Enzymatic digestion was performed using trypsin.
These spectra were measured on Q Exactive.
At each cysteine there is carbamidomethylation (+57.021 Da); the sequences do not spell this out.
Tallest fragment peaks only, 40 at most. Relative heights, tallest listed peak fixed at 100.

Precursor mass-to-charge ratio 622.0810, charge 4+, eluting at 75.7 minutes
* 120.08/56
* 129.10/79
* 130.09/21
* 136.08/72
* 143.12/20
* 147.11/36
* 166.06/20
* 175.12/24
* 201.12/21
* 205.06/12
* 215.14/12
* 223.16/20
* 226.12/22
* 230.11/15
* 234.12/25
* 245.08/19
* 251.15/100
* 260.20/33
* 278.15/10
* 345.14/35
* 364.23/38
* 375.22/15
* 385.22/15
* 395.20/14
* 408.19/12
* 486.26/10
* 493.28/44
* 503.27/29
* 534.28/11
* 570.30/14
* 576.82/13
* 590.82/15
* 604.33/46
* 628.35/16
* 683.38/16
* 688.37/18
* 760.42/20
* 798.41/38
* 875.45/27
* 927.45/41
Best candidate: LHLEPGKEYLIM(ox)GLDGVTQDLK
Estimated confidence: near certain
Molecular formula: C111H181N27O35S | Calculated mass: 2484.2934 Da | Precursor error: +0.6 ppm | Explained intensity: 62% | Backbone bonds with an ion: 11 of 21 | Order taken from the database: L1-H2, P5-Y9, I11-L14, G16-V17, T18-Q19
Ions assigned: 147.11 -> y1+ | 260.20 -> y2+ | 375.22 -> y3+ | 604.33 -> y5+ | 760.42 -> y7+ | 875.45 -> y8+ | 251.15 -> b2+ | 364.23 -> b3+ | 493.28 -> b4+ | 534.28 -> b9++ | 590.82 -> b10++ | 129.10 -> y1-H2O+ | 130.09 -> y1-NH3+ | 486.26 -> y4-NH3+ | 223.16 -> a2+ | 201.12 -> internal VT | 205.06 -> internal M(ox)G | 230.11 -> internal TQ | 345.14 -> internal TQD | 688.37 -> internal PGKEYL | 136.08 -> Imm-Y